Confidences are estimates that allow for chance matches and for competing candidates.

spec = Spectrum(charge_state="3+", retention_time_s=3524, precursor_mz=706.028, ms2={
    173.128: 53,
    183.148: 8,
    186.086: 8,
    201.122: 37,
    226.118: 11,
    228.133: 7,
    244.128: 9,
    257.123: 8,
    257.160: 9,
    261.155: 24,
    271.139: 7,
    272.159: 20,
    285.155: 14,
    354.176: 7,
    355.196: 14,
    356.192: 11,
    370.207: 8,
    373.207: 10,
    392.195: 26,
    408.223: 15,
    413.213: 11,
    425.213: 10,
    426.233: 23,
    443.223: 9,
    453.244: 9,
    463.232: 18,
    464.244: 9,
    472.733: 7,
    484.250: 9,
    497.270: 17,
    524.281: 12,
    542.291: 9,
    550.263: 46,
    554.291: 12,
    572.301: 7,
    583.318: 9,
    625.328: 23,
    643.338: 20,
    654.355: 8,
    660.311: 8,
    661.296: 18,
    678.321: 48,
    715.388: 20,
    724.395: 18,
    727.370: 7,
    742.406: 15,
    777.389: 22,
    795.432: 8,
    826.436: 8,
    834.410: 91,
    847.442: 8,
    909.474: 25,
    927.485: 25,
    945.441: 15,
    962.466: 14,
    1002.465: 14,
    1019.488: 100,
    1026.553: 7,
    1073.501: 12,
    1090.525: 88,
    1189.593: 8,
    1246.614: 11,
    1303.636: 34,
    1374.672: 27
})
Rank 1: SLATAAGAVAGGVAGQGVQSAMNK
How sure: 99%
Mods: none | Theoretical neutral mass: 2115.0743 Da | Matched intensity: 85% | Bond coverage: 19 of 23 | Measured neutral mass: 2115.062 Da | Residues the ladder does not order: S1-L2, A5-G7, N23-K24
Labelled peaks: y10+ at 1019.488; y8+ at 834.410; y11+ at 1090.525; a2+ at 173.128; y6+ at 678.321; y5+ at 550.263; b2+ at 201.122; y14+ at 1303.636; y15+ at 1374.672; y3+ at 392.195; b12+ at 927.485; b12-H2O+ at 909.474; y2+ at 261.155; b8-H2O+ at 625.328; b5-H2O+ at 426.233; y7+ at 777.389; b3+ at 272.159; b8+ at 643.338; y4+ at 463.232; b9-H2O+ at 724.395; y6-NH3+ at 661.296; b6-H2O+ at 497.270; y9-NH3+ at 945.441; b9+ at 742.406; y9+ at 962.466; y10-NH3+ at 1002.465; int. QGV at 285.155; b4-H2O+ at 355.196; y11-NH3+ at 1073.501; b7-H2O+ at 554.291; y13+ at 1246.614; int. QGVQ at 413.213; int. VAGQ at 356.192; b4+ at 373.207; y2-NH3+ at 244.128; y12+ at 1189.593; int. AGQ at 257.123; b10-H2O+ at 795.432; y6-H2O+ at 660.311; int. GQ at 186.086; int. VQ at 228.133; b7+ at 572.301; b13+ at 1026.553; y9-H2O++ at 472.733; int. AAGA at 271.139

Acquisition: The peptides result from digestion with trypsin. Acquisition details: instrument Orbitrap Fusion Lumos, fragmentation HCD.